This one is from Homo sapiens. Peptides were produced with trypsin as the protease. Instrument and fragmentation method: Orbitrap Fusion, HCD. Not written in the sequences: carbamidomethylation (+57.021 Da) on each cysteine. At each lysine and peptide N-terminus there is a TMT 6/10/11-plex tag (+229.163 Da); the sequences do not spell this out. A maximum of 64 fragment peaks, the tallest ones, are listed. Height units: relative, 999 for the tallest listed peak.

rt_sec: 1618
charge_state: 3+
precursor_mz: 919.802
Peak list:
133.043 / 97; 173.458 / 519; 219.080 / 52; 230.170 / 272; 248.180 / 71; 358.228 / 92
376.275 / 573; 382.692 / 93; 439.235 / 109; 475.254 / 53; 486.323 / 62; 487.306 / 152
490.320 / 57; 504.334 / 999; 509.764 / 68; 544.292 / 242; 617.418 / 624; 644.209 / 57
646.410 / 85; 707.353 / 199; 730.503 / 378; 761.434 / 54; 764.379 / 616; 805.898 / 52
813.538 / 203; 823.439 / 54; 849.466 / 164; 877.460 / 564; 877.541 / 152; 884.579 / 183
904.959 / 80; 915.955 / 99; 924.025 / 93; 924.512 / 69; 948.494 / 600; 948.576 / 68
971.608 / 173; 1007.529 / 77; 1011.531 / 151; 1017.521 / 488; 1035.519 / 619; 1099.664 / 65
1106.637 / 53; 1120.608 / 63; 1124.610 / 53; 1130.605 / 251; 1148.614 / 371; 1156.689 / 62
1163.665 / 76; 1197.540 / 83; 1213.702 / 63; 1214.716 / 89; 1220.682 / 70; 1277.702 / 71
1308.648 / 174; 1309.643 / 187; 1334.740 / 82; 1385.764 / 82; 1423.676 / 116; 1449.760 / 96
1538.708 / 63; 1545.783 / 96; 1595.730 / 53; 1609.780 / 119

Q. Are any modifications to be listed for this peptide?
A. Yes, it is modified: deamidation on N11 and oxidation on M19.

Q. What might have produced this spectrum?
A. {"QGEYGLASICN(deam)GGGGASAM(ox)LIQK": "secure, 98%"}

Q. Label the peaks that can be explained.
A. 376.28 [y1+ +K] | 504.33 [y2+ +Q] | 617.42 [y3+ +I] | 730.50 [y4+ +L] | 877.54 [y5+ +M(ox)] | 948.58 [y6+ +A] | 1106.64 [y8+ +AS] | 1163.67 [y9+ +G] | 1220.68 [y10+ +G] | 1277.70 [y11+ +G] | 1334.74 [y12+ +G] | 1449.76 [y13+ +N(deam)] | 1609.78 [y14+ +C] | 358.23 [b1+ +Q] | 544.29 [b3+ +GE] | 707.35 [b4+ +Y] | 764.38 [b5+ +G] | 877.46 [b6+ +L] | 948.49 [b7+ +A] | 1035.52 [b8+ +S] | 1148.61 [b9+ +I] | 1308.65 [b10+ +C] | 1423.68 [b11+ +N(deam)] | 486.32 [y2-H2O+] | 487.31 [y2-NH3+] | 813.54 [y5-CH4SO+] | 884.58 [y6-CH4SO+] | 971.61 [y7-CH4SO+] | 1099.66 [y9-CH4SO+] | 1156.69 [y10-CH4SO+] | 1213.70 [y11-CH4SO+] | 1385.76 [y13-CH4SO+] | 1545.78 [y14-CH4SO+] | 1017.52 [b8-H2O+] | 1130.61 [b9-H2O+] | 849.47 [a6+] | 1007.53 [a8+] | 219.08 [int(AM(ox))] | 133.04 [imm C(cam)] | 230.17 [whole tag] | 1309.64 [b10+ 13C]

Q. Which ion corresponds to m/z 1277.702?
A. m/z 1277.702 is due to y11+, that is, the last 11 residues (GGGASAMLIQK), charge 1+.

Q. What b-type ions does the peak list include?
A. b1, b3, b4, b5, b6, b7, b8, b9, b10 and b11.

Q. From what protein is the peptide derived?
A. Acetyl-CoA acetyltransferase, mitochondrial (ACAT1, P24752), residues 404 to 426.

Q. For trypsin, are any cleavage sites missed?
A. None were missed.